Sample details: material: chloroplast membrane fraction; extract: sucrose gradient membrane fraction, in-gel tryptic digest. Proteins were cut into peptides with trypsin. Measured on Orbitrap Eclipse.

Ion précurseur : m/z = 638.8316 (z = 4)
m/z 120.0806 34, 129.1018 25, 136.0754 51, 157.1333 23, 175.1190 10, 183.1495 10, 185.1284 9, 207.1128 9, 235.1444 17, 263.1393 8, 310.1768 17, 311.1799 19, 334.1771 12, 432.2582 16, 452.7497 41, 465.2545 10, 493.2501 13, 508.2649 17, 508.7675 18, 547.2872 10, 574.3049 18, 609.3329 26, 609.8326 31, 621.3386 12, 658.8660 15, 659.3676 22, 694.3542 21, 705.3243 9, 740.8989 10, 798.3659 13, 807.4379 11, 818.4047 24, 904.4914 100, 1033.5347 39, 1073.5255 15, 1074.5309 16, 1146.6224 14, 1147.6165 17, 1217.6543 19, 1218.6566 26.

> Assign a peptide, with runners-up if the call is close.
IKDAFQDPSAYVAIEPLFDKER
Assignment confidence: 99%
Other contenders: nothing close

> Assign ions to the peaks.
* 175.1190 = y_1
* 432.2582 = y_3
* 547.2872 = y_4
* 694.3542 = y_5
* 807.4379 = y_6
* 904.4914 = y_7
* 452.7497 = y_7(2+)
* 1033.5347 = y_8
* 1146.6224 = y_9
* 1217.6543 = y_10
* 609.3329 = y_10(2+)
* 658.8660 = y_11(2+)
* 818.4047 = b_7
* 1073.5255 = b_10
* 508.2649 = y_8-H2O(2+)
* 157.1333 = internal AI-CO
* 185.1284 = internal AI
* 235.1444 = internal YV-CO
* 263.1393 = internal YV
* 334.1771 = internal AYV
* 120.0806 = immonium F
* 136.0754 = immonium Y
* 508.7675 = y_8-H2O(2+) 13C
* 609.8326 = y_10(2+) 13C
* 659.3676 = y_11(2+) 13C
* 1074.5309 = b_10 13C
* 1147.6165 = y_9 13C
* 1218.6566 = y_10 13C